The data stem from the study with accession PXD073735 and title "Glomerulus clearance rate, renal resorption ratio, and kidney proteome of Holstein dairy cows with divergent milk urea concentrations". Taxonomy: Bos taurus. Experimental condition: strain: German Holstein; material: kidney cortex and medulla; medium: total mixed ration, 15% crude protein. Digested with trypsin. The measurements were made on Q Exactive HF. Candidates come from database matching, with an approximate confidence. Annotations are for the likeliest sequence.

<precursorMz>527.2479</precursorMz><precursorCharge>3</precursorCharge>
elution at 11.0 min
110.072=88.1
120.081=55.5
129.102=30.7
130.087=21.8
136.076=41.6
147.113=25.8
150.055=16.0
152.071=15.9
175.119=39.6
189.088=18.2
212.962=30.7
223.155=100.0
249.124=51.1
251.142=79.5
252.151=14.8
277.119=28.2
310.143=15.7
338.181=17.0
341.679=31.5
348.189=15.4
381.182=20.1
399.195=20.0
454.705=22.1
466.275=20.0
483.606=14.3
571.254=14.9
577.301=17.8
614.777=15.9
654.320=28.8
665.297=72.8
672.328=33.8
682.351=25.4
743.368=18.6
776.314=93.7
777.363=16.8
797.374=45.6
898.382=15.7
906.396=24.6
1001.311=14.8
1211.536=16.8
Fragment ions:
* 175.12 = y1 +R
* 338.18 = y2 +Y
* 466.28 = y3 +K
* 682.35 = y5 +SE
* 341.68 = y5^2+
* 797.37 = y6 +D
* 399.20 = y6^2+
* 571.25 = y9^2+ +TNE
* 614.78 = y10^2+ +S
* 665.30 = y11^2+ +T
* 654.32 = b6
* 898.38 = b8 +ED
* 577.30 = y4-H2O
* 454.71 = y7-H2O^2+
* 223.16 = a2
* 189.09 = internal TS
* 110.07 = imm(H)
* 136.08 = imm(Y)
Assignment: HITSTNEDSEKYR
Estimated confidence: 0.99
Alternatives: none in contention
Molecular formula: C65H102N20O26
Monoisotopic mass: 1578.7274 Da
Share of listed intensity explained: 49%
Bonds covered: 9 of 12
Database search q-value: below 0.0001
From protein: Tubulointerstitial nephritis antigen (TINAG, Q3SZI1)
Position in protein: 394-406
Protein's organism: Bos taurus
Order not fixed by the main ion series: H1-I2, T5-N6, S9-E10